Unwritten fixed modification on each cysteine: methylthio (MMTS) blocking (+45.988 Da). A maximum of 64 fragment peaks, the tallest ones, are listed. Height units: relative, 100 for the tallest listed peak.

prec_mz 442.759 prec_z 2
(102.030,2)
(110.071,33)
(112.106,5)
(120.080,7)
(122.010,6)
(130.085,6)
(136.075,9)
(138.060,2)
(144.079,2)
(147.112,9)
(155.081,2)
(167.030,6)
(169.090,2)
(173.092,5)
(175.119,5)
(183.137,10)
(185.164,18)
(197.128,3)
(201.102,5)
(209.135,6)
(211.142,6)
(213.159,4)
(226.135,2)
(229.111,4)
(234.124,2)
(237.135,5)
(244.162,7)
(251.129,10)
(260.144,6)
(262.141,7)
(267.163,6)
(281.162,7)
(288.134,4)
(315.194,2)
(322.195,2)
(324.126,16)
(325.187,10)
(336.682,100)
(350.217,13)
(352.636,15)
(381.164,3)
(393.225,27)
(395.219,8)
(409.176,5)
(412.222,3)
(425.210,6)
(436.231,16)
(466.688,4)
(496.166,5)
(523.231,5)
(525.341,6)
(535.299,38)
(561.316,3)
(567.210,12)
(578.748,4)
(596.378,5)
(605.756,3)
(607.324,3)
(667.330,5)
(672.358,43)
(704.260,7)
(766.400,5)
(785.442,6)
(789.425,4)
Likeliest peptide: VLHVNFR
Match probability: 95%
PTMs: none
Formula: C41H65N13O9
Calculated monoisotopic mass: 883.5028 Da
Bonds covered: 5 of 6
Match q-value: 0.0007
Neutral mass: 883.503 Da
Cleavage: one end was not made by the enzyme
Fragment annotation: Imm-H = 110.071, Imm-F = 120.080, y1 = 175.119, a2 = 185.164, b2 = 213.159, int HV = 237.135, y5 2+ = 336.682, b3 = 350.217, y6 2+ = 393.225, y3 = 436.231, y4 = 535.299, y5 = 672.358, y6 = 785.442

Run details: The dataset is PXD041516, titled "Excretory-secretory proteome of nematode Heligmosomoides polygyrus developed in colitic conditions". The sample originates from Heligmosomoides polygyrus bakeri. The digestion used trypsin. The experiment used LTQ Orbitrap Elite as its mass spectrometer.